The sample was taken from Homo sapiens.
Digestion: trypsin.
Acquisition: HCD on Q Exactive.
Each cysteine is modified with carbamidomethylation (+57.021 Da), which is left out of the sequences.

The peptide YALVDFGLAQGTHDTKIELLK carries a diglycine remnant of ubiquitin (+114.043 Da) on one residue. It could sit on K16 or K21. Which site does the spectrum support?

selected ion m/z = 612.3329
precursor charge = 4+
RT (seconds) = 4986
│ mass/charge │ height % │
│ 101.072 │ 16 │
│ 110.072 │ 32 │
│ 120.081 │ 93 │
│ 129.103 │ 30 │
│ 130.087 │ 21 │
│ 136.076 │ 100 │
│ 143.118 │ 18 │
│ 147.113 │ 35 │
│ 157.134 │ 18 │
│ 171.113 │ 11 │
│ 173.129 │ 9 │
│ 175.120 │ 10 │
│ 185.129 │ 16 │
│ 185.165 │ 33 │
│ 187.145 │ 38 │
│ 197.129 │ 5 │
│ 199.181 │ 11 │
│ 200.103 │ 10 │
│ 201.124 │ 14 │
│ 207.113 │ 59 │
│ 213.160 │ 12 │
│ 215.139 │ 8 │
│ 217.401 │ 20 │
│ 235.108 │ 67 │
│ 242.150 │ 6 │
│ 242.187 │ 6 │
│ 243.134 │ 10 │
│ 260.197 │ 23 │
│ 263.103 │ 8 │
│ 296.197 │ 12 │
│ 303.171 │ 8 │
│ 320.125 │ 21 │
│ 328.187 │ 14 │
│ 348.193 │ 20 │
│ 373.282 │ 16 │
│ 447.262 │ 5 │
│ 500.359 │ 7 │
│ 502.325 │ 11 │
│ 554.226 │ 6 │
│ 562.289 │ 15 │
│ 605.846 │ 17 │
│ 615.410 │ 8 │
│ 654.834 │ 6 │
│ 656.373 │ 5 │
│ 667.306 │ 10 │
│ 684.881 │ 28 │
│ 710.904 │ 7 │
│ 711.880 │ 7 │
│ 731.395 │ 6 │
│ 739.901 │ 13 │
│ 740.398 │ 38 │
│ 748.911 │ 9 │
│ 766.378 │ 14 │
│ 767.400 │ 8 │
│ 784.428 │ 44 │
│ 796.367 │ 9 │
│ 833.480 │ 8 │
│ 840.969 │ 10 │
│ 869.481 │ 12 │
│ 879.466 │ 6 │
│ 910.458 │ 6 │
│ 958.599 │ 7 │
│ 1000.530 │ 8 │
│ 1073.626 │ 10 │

Site: K16. Peptide: YALVDFGLAQGTHDTK[GG]IELLK. Modification at K16 explains y1 at 147.113, y3^2 at 187.145 and y2 at 260.197; modification at K21 does not.

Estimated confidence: 99%
Matched peaks: 136.076 imm(Y); 120.081 imm(F); 235.108 b2; 207.113 a2; 784.428 y13^2; 187.145 y3^2; 740.398 y12-NH3^2; 147.113 y1; 185.165 int(LV-CO); 110.072 imm(H); 129.103 y1-H2O; 684.881 y11^2; 260.197 y2; 320.125 int(DFG); 130.087 y1-NH3; 348.193 b3; 143.118 int(GL-CO); 157.134 int(AL-CO); 605.846 y9^2; 101.072 imm(Q); 185.129 int(AL); 373.282 y3; 562.289 b5; 328.187 int(LVD); 766.378 b7; 739.901 y12-H2O^2; 869.481 y15^2; 213.160 int(LV); 502.325 y4; 171.113 int(GL); 840.969 y14^2; 200.103 int(AQ); 243.134 int(IE); 1073.626 y8; 748.911 y12^2; 615.410 y5; 263.103 int(DF); 215.139 int(IE-CO); 1000.530 y17^2; 767.400 b20^3; 958.599 y7; 242.187 y2-H2O; 242.150 int(GLA); 879.466 b8; 447.262 b4; 656.373 y10^2